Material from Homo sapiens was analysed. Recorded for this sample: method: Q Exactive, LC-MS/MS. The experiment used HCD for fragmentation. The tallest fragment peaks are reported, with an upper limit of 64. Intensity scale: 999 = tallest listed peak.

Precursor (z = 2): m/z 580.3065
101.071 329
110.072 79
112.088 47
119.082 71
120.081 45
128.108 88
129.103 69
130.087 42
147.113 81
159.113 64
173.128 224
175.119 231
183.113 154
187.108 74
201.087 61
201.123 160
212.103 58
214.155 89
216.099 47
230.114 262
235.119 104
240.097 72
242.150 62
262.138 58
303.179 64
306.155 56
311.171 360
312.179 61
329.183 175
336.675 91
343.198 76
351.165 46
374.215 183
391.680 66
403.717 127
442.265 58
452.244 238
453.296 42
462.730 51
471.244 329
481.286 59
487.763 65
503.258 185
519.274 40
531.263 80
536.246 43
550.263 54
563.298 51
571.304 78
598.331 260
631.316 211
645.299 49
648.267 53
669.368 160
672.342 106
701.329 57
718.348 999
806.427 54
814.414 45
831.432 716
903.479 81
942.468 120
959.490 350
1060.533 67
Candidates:
1. VTQLSQEAQR (confidence 99%)
Calculated monoisotopic mass: 1158.5993 Da | Precursor mass error: -0.7 ppm | Backbone bonds with an ion: 9 of 9 | Protein match: Trifunctional enzyme subunit alpha, mitochondrial (HADHA, P40939) | Protein's organism: Homo sapiens | Measured neutral mass: 1158.598 Da
Fragment annotation: 101.07 -> Q immonium; 112.09 -> R-NH3 immonium; 173.13 -> a2; 175.12 -> y1; 183.11 -> b2-H2O; 201.09 -> int EA; 201.12 -> b2; 212.10 -> int TQ-H2O; 214.16 -> int QL-CO; 216.10 -> int SQ; 230.11 -> int TQ; 242.15 -> int QL; 303.18 -> y2; 311.17 -> b3-H2O; 329.18 -> b3; 343.20 -> int TQL; 351.17 -> y6-NH3²⁺; 374.22 -> y3; 442.27 -> b4; 471.24 -> y8-H2O²⁺; 503.26 -> y4; 571.30 -> precursor-H2O²⁺; 631.32 -> y5; 718.35 -> y6; 831.43 -> y7; 942.47 -> y8-NH3; 959.49 -> y8; 1060.53 -> y9